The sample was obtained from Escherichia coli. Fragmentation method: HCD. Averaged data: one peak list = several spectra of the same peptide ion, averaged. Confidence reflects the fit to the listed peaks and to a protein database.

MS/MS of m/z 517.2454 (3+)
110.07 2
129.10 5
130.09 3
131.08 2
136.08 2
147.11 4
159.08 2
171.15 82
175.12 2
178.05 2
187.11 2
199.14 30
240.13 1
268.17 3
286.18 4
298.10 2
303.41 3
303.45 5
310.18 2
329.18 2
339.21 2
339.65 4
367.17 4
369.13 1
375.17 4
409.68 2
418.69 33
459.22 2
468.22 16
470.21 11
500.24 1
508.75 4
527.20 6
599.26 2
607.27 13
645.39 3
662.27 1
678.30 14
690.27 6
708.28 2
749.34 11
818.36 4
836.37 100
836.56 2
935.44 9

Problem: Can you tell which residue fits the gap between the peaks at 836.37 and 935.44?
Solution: Gap 99.07: valine (V), residue mass 99.07.

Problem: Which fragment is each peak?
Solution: 110.07: imm H; 129.10: y1-H2O+; 130.09: y1-NH3+; 131.08: internal SA-CO; 136.08: imm Y; 147.11: y1+; 159.08: internal SA; 171.15: internal VV-CO; 187.11: internal VS; 199.14: internal VV; 268.17: internal VVS-H2O; 286.18: internal VVS; 298.10: internal HC(cam); 310.18: y2+; 329.18: internal VSAA; 339.65: y5++; 367.17: internal SAAH; 369.13: internal AHC(cam); 375.17: y6++; 409.68: y7-H2O++; 418.69: y7++; 459.22: y8-H2O++; 468.22: y8++; 470.21: y3+; 508.75: y9-H2O++; 607.27: y4+; 678.30: y5+; 749.34: y6+; 818.36: y7-H2O+; 836.37: y7+; 935.44: y8+

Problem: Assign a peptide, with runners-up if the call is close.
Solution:
* NSQWVVSAAHC(cam)YK (confidence 0.99)

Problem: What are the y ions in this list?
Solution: y1, y2, y3, y4, y5, y6, y7 and y8.

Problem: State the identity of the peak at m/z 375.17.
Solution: The ion y6++ accounts for m/z 375.17: the last 6 residues (AAHCYK), charge 2+.